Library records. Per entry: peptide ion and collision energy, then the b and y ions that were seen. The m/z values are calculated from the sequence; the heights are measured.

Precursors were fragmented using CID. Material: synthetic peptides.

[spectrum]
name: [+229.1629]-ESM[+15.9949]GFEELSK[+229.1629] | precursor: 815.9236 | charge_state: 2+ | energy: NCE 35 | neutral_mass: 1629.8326
# m/z	Relative %	label
376.276	50	y1
463.308	100	y2
576.392	100	y3
705.434	50	y4
1168.539	100	b8

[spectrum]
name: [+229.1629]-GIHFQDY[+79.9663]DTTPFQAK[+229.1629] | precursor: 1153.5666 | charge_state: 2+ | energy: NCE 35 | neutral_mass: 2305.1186
# m/z	Relative %	label
376.276	12	y1
400.276	8	b2
447.313	17	y2
511.298	1	y7^2
537.335	15	b3
575.371	8	y3
585.763	1	b7^2
684.403	15	b4
722.440	5	y4
744.324	3	b10^2
811.869	3	y11^2
812.462	27	b5
819.493	100	y5
866.385	3	b12^2
885.403	2	y12^2
920.540	12	y6
927.489	74	b6
930.414	1	b13^2
953.932	5	y13^2
965.932	3	b14^2
1010.474	5	y14^2
1021.588	69	y7
1136.615	74	y8
1170.518	6	b7
1285.545	52	b8
1379.645	39	y9
1386.593	5	b9
1487.641	11	b10
1494.672	15	y10
1584.693	2	b11
1622.730	6	y11
1731.762	9	b12
1769.798	7	y12
1859.820	9	b13
1906.857	11	y13
1930.857	15	b14

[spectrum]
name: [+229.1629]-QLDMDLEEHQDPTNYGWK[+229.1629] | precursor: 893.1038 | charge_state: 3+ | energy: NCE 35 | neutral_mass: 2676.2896
# m/z	Relative %	label
358.229	3	b1
376.276	22	y1
448.745	3	y5^2
471.313	3	b2
547.795	4	y7^2
562.355	6	y2
586.340	15	b3
605.309	1	y8^2
619.377	22	y3
669.338	2	y9^2
670.821	13	b9^2
717.380	5	b4
734.851	34	b10^2
737.867	28	y10^2
782.440	12	y4
792.364	100	b11^2
802.389	7	y11^2
832.407	20	b5
840.890	11	b12^2
866.910	21	y12^2
896.483	1	y5
923.452	11	y13^2
945.491	7	b6
948.436	9	b14^2
980.966	2	y14^2
997.530	5	y6
1029.967	21	b15^2
1046.486	13	y15^2
1058.478	6	b16^2
1074.534	17	b7
1094.583	51	y7
1151.518	8	b17^2
1160.541	11	y17^2
1203.576	19	b8
1209.610	21	y8
1337.669	11	y9
1340.635	4	b9
1468.694	1	b10
1474.728	2	y10
1583.721	1	b11

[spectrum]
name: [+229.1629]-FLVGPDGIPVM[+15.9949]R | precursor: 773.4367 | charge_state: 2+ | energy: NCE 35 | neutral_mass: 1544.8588
# m/z	Relative %	label
344.694	1	y6^2
377.239	17	b1
490.323	27	b2
518.276	11	y4
589.391	45	b3
646.413	18	b4
688.381	78	y6
743.465	2	b5
858.492	100	b6
900.461	9	y8
915.514	4	b7
957.482	31	y9
1028.598	27	b8
1056.551	14	y10
1169.635	10	y11
1224.719	2	b10
1371.754	3	b11

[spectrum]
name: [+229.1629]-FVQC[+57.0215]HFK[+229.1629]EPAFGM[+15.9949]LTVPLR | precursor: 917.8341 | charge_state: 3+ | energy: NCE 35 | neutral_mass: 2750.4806
# m/z	Relative %	label
385.256	8	y3
703.394	25	b7^2
767.916	100	b8^2
851.961	17	b10^2
901.455	8	b5
902.513	8	y8
1217.671	17	y11
1289.192	8	b18^2

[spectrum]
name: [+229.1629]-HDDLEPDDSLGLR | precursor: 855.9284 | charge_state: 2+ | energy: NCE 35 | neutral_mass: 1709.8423
# m/z	Relative %	label
345.224	2	y3
367.229	10	b1
458.309	3	y4
482.256	39	b2
545.341	88	y5
583.762	1	b8^2
597.283	100	b3
627.278	3	b9^2
660.367	68	y6
683.820	1	b10^2
710.367	16	b4
712.331	5	b11^2
768.873	2	b12^2
775.394	2	y7
839.410	68	b5
872.447	62	y8
936.462	2	b6
1001.490	12	y9
1051.489	50	b7
1114.574	94	y10
1166.516	62	b8
1229.601	36	y11
1253.548	2	b9
1344.628	19	y12
1366.632	3	b10
1423.654	3	b11
1536.738	7	b12

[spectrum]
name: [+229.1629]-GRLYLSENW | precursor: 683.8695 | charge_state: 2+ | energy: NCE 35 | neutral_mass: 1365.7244
# m/z	Relative %	label
205.097	1	y1
319.140	4	y2
360.224	3	b4^2
416.766	4	b5^2
443.293	4	b2
460.282	6	b6^2
524.803	48	b7^2
540.777	1	y8^2
556.377	2	b3
581.825	100	b8^2
648.299	1	y5
719.440	4	b4
832.524	5	b5
919.556	3	b6
1048.599	8	b7
1162.642	6	b8

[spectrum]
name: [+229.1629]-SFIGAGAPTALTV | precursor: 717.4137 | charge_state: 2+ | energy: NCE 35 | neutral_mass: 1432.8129
# m/z	Relative %	label
219.134	4	y2
332.218	3	y3
403.255	1	y4
464.271	3	b2
577.355	15	b3
601.356	51	y6
634.376	4	b4
672.393	4	y7
705.413	9	b5
729.414	5	y8
762.435	6	b6
800.451	2	y9
833.472	100	b7
857.473	13	y10
970.557	4	y11
1031.572	6	b9
1102.609	21	b10
1117.625	1	y12
1215.693	27	b11

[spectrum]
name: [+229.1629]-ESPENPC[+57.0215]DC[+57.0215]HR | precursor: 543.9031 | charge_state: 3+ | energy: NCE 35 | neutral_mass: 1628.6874
# m/z	Relative %	label
175.119	2	y1
236.608	2	y3^2
294.121	1	y4^2
312.178	2	y2
359.213	2	b1
374.137	3	y5^2
422.663	100	y6^2
446.245	16	b2
472.209	7	y3
479.685	16	y7^2
587.235	13	y4
672.340	26	b4
728.295	3	b10^2
747.266	8	y5
786.383	37	b5
844.319	22	y6
958.362	2	y7

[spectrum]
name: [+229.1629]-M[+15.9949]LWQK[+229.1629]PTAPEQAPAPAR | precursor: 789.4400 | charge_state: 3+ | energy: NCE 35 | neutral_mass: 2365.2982
# m/z	Relative %	label
581.346	100	b5^2
710.394	25	y7
715.915	50	b8^2
928.511	25	b12^2
936.490	75	y9
995.557	25	y16^2
1205.627	75	y12

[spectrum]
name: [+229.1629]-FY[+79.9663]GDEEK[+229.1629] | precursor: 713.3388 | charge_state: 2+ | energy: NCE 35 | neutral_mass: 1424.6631
# m/z	Relative %	label
376.276	32	y1
377.239	15	b1
505.318	26	y2
620.268	9	b2
634.361	100	y3
677.290	4	b3
749.388	4	y4
792.317	95	b4
806.409	13	y5
921.359	22	b5
1049.439	18	y6
1050.402	34	b6